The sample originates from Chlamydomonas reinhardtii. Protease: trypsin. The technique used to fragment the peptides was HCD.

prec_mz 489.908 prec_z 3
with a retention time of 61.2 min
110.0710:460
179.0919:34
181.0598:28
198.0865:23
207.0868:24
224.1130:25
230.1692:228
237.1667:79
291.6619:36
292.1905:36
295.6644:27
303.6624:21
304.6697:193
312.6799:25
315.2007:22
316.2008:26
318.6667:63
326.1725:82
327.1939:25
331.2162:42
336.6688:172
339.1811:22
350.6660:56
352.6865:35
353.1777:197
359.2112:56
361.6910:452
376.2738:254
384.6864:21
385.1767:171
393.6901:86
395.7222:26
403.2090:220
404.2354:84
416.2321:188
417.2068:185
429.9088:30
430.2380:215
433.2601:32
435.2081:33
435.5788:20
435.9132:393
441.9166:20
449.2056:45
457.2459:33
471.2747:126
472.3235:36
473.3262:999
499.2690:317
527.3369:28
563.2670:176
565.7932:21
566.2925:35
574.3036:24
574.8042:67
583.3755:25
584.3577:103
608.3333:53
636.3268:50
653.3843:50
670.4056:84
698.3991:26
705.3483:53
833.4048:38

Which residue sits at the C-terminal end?
Lysine (K).

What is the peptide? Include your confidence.
(+229.16)-EGM(+15.99)HS(+79.97)QPK(+229.16)
Chance of being right: 99%

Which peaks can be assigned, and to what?
473.3262 (y2), 110.0710 (imm. H), 499.2690 (b3-CH4SO), 376.2738 (y1), 230.1692 (whole tag), 416.2321 (b2), 563.2670 (b3), 385.1767 (b5-H3PO4(2+)), 584.3577 (y3-NH3), 404.2354 (y5-H3PO4(2+)), 670.4056 (y4-H3PO4), 237.1667 (y2(2+)), 350.6660 (b4(2+)), 359.2112 (b1), 636.3268 (b4-CH4SO), 449.2056 (b6-H3PO4(2+)), 331.2162 (a1), 457.2459 (precursor-H3PO4(3+)), 583.3755 (y3-H2O)

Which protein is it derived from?
Uncharacterized protein (CHLRE_02g075900v5, A8IA26), residues 186 to 193.

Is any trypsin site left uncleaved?
No, none.

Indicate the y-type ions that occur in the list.
y1 and y2.